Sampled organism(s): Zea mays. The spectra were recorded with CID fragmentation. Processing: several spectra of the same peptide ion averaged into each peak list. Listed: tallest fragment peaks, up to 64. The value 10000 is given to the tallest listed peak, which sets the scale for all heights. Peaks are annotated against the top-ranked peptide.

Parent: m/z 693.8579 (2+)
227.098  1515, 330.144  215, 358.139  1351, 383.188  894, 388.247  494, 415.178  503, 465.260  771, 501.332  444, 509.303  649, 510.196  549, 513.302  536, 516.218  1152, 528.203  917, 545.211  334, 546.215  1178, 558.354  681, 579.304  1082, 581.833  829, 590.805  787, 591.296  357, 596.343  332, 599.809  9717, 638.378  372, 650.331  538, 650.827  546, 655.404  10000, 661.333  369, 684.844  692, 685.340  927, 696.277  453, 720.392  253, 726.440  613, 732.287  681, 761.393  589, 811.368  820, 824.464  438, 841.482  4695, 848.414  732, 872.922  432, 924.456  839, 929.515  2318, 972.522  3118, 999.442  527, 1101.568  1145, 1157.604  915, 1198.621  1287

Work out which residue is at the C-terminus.
Lysine, symbol K.

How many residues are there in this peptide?
12 amino acid residues.

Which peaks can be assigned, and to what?
388.247,y3 +LQK
501.332,y4 +L
558.354,y5 +G
655.404,y6 +P
841.482,y7 +W
972.522,y8 +M
1101.568,y9 +E
1198.621,y10 +P
599.809,y10^2+
650.331,y11^2+ +T
415.178,b4
546.215,b5 +M
732.287,b6 +W
999.442,b9 +PGL
638.378,y6-NH3
824.464,y7-NH3
590.805,y10-H2O^2+
591.296,y10-NH3^2+
528.203,b5-H2O
684.844,p-H2O^2+
685.340,p-NH3^2+
227.098,PE internal
358.139,PEM internal
509.303,PGLLQ internal
650.827,y11^2+ isotope

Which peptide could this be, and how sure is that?
STPEMWPGLLQK - 0.99

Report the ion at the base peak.
Ion: y6. m/z: 655.404. Corresponds to the last 6 residues (PGLLQK), charge 1+.